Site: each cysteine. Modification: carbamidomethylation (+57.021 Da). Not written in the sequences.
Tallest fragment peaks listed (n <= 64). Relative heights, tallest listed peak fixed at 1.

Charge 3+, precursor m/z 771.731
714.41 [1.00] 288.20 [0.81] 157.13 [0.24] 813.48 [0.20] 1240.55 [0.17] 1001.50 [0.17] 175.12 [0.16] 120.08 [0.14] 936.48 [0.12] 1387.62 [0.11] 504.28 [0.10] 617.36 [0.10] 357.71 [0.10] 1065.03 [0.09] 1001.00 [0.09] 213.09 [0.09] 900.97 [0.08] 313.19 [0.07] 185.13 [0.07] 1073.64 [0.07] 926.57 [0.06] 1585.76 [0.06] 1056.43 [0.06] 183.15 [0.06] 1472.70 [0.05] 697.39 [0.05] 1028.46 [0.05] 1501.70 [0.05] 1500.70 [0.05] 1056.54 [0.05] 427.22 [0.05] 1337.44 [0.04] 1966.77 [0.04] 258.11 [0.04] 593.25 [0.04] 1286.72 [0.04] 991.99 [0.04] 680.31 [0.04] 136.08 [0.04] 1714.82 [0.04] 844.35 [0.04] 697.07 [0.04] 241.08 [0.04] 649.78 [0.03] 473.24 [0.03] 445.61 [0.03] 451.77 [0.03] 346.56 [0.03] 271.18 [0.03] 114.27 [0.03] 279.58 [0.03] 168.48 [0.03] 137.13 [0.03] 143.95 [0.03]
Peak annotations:
120.08  immonium F
136.08  immonium Y
157.13  a2
175.12  y1
185.13  b2
258.11  int(QE)
271.18  y2-NH3
288.20  y2
313.19  b3
357.71  y6++
427.22  int(PLTD)
504.28  y4
617.36  y5
697.39  y6-NH3
714.41  y6
813.48  y7
900.97  y15++
926.57  y8
936.48  y16++
991.99  y17-H2O++
1001.00  y17++
1065.03  y18++
1073.64  y9
1240.55  b11
1387.62  b12
1472.70  a13
1500.70  b13
1501.70  b13 iso1
Shortlist:
1. ALQEATYQTPDFIVPLTDLR plus a sodium ion in place of a proton (+21.982 Da), site not determined | 90%
Neutral mass: 2312.171 Da

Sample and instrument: Proteins were proteolysed with trypsin. Run on Q Exactive.